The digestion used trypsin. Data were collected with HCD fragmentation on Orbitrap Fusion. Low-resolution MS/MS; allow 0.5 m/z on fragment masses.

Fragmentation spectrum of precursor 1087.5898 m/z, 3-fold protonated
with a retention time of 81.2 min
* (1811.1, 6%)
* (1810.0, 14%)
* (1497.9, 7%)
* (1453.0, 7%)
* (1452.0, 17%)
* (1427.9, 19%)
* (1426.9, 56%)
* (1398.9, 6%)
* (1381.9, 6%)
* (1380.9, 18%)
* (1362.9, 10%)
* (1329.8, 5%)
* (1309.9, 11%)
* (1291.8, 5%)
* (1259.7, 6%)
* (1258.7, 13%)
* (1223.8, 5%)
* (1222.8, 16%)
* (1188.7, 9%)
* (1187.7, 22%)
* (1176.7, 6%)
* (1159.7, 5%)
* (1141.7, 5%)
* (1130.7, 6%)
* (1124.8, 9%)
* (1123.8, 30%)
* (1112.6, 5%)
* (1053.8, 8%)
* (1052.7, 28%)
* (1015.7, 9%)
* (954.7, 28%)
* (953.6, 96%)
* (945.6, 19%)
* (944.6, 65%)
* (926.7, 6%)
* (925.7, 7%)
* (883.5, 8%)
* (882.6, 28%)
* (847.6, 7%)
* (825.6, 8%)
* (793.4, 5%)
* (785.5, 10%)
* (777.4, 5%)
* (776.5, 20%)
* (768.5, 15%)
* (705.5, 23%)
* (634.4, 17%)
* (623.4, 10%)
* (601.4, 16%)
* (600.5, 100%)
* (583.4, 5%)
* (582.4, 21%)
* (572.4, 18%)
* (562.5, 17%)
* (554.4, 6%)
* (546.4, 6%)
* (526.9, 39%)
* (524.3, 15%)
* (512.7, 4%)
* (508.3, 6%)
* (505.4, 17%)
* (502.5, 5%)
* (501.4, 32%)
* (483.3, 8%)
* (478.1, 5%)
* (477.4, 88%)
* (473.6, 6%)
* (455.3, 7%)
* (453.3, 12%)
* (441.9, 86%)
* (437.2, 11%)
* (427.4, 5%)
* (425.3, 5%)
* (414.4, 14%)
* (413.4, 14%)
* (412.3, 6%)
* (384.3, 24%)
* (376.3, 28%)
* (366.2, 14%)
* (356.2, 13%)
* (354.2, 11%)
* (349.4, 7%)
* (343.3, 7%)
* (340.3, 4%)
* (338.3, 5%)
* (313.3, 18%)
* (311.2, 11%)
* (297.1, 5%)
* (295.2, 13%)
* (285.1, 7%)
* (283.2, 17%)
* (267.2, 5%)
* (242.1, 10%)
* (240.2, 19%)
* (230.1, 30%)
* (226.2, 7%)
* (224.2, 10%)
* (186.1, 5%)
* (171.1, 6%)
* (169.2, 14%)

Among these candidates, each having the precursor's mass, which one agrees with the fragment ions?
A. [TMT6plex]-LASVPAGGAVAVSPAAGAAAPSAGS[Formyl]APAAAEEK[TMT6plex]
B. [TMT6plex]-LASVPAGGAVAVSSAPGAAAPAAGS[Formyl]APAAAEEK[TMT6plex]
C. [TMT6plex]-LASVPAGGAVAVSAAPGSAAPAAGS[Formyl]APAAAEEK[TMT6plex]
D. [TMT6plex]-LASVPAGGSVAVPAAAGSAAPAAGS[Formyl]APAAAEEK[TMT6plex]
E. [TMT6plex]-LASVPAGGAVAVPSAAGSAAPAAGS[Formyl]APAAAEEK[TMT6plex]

Answer: C

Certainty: good
Peaks accounted for: y1 = 376.3, y2 = 505.4, y3 = 634.4, y4 = 705.5, y5 = 776.5, y6 = 847.6, y7 = 944.6, y8 = 1015.7, y9 = 1130.7, y10 = 1187.7, y11 = 1258.7, y12 = 1329.8, y13 = 1426.9, y14 = 1497.9, y18 = 1810.0, b1 = 343.3, b2 = 414.4, b3 = 501.4, b4 = 600.5, b6 = 768.5, b7 = 825.6, b7++ = 413.4, b8++ = 441.9, b9 = 953.6, b9++ = 477.4, b10 = 1052.7, b10++ = 526.9, b11 = 1123.8, b11++ = 562.5, b12 = 1222.8, b13 = 1309.9, b14 = 1380.9, b15 = 1452.0, y9-H2O = 1112.6, b3-H2O = 483.3, b4-H2O = 582.4, b13-H2O = 1291.8, b14-H2O = 1362.9, a4 = 572.4, a9 = 925.7, b8 or b19++ = 882.6, b3 13C = 502.5, b4-H2O 13C = 583.4, b4 13C = 601.4, y5 13C = 777.4, y7 13C = 945.6, b9 13C = 954.7, b10 13C = 1053.8, b11 13C = 1124.8, y10 13C = 1188.7, b12 13C = 1223.8, y11 13C = 1259.7, b14 13C = 1381.9, y13 13C = 1427.9, b15 13C = 1453.0, y18 13C = 1811.1